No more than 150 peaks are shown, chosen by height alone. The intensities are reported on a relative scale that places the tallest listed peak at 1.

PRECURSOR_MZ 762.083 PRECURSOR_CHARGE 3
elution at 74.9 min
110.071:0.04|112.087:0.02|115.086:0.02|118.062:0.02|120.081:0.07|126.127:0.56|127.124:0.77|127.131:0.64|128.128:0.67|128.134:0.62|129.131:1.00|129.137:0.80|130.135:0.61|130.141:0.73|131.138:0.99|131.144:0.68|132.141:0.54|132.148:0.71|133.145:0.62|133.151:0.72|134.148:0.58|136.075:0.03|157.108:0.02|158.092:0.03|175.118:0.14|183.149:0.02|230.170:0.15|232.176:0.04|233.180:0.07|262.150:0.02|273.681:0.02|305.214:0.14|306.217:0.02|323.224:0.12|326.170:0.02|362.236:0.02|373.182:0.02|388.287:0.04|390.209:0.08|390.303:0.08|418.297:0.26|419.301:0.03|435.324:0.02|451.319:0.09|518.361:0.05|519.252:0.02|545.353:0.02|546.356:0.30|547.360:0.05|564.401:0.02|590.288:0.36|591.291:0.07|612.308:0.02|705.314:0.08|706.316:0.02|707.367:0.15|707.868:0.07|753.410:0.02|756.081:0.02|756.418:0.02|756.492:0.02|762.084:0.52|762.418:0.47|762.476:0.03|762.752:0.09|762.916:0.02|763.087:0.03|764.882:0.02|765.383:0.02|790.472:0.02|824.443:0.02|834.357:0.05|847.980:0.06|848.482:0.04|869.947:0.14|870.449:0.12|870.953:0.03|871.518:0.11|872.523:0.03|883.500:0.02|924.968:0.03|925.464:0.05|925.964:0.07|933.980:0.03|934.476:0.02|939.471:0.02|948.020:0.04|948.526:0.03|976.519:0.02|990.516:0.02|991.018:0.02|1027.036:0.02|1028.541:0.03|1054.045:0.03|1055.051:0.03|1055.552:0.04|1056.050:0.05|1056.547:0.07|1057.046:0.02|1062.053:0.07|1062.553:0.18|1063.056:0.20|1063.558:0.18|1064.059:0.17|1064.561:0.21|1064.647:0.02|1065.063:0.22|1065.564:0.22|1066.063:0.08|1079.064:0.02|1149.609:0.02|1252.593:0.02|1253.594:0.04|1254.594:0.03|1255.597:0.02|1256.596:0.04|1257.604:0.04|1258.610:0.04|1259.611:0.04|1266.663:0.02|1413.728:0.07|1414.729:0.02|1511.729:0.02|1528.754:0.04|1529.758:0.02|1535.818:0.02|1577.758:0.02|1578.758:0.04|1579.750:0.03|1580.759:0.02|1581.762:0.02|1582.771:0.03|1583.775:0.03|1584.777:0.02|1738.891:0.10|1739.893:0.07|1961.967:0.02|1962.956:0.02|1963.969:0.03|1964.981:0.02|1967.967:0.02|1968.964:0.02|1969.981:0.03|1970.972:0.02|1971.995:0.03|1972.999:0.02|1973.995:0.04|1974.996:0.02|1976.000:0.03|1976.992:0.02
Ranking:
* (tmtpro)-LQPLDFK(tmtpro)EN(deam)AEQSR (prob. 99%)
Elemental formula: C88[13C]14H164N22[15N]4O32
Calculated monoisotopic mass: 2283.2356 Da
Cleavages seen: 12 of 13
Protein: Antithrombin-III (SERPINC1, P01008)
Organism: Homo sapiens
Observed mass: 2283.227 Da
Residues the ladder does not order: P3-L4
Labelled peaks: 112.087 imm. R-NH3 | 120.081 imm. F | 126.127 reporter | 127.124 reporter | 127.131 reporter | 128.128 reporter | 128.134 reporter | 129.131 reporter | 129.137 reporter | 130.135 reporter | 130.141 reporter | 131.138 reporter | 131.144 reporter | 132.141 reporter | 132.148 reporter | 133.145 reporter | 133.151 reporter | 134.148 reporter | 157.108 y_1-H2O | 158.092 y_1-NH3 | 175.118 y_1 | 262.150 y_2 | 305.214 cleaved tag | 306.217 cleaved tag isotope | 326.170 int(PLD) | 373.182 y_3-NH3 | 390.209 y_3 | 390.303 a_1 | 418.297 b_1 | 419.301 b_1 isotope | 518.361 a_2 | 519.252 y_4 | 546.356 b_2 | 547.360 b_2 isotope | 590.288 y_5 | 591.291 y_5 isotope | 705.314 y_6 | 706.316 y_6 isotope | 707.367 y_9(2+) | 707.868 y_9(2+) isotope | 756.081 prec-H2O(3+) | 756.418 prec-H2O(3+) isotope | 756.492 b_4 | 762.084 prec(3+) | 762.418 prec(3+) isotope | 762.752 prec(3+) 2nd isotope | 763.087 prec(3+) 3rd isotope | 764.882 y_10(2+) | 765.383 y_10(2+) isotope | 790.472 b_8(2+) | 824.443 int(DFK(tmtpro)E) | 834.357 y_7 | 847.980 b_9(2+) | 848.482 b_9(2+) isotope | 869.947 y_12(2+) | 870.449 y_12(2+) isotope | 870.953 y_12(2+) 2nd isotope | 871.518 b_5 | 872.523 b_5 isotope | 883.500 b_10(2+) | 924.968 y_13-H2O(2+) | 925.464 y_13-NH3(2+) | 925.964 y_13-NH3(2+) isotope | 933.980 y_13(2+) | 934.476 y_13(2+) isotope | 948.020 b_11(2+) | 948.526 b_11(2+) isotope | 1266.663 y_8 | 1413.728 y_9 | 1414.729 y_9 isotope | 1511.729 y_10-NH3 | 1528.754 y_10 | 1529.758 y_10 isotope | 1738.891 y_12 | 1739.893 y_12 isotope

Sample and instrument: The sample was obtained from Homo sapiens. Proteins were cut into peptides with trypsin. Spectra from Orbitrap Exploris 480, fragmentation method HCD.